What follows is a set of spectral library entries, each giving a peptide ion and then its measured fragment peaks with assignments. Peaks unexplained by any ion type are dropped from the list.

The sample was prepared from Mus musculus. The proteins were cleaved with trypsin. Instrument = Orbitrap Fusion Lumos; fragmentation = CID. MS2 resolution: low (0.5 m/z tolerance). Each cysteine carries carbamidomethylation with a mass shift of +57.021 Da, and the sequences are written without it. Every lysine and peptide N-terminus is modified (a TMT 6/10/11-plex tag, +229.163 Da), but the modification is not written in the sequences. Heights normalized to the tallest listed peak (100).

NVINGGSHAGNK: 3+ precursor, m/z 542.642
376.29[11.5] y1+;
378.29[17.3] y5++;
421.87[3.4] y6++;
443.35[6.3] b2+;
495.70[34.5] b8-H2O++;
504.88[100.0] b8++;
526.95[9.6] y9-H2O++;
536.89[25.3] precursor-H2O+++;
547.33[13.9] y3+;
548.38[4.3] y3+ iso1;
556.39[4.3] b3+;
568.88[12.5] b10++;
618.38[53.7] y4+;
619.43[8.2] y4+ iso1;
626.11[14.1] b11++;
727.48[2.8] b5+;
784.42[7.8] b6+;
871.54[29.5] b7+;
872.44[9.2] b7+ iso1
Confidence in the match: 0.99

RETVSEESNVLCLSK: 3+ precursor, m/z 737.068
376.29[25.7] y1+;
463.27[47.3] y2+;
464.28[5.4] y2+ iso1;
466.27[5.5] b6++;
530.96[11.4] b7++;
576.39[30.9] y3+;
577.32[5.2] y3+ iso1;
622.48[8.6] b9-H2O++;
631.30[56.8] b9++;
681.03[100.0] b10++;
719.35[13.0] y4-NH3+;
817.37[28.1] b12++;
849.50[40.1] y5+;
850.49[7.4] y5+ iso1;
874.09[31.3] b13++;
917.59[16.3] b14++;
931.46[13.1] b6+;
948.59[5.3] y6+;
1261.60[8.8] b9+;
1360.73[6.7] b10+;
1473.81[5.4] b11+
Confidence in the match: 0.99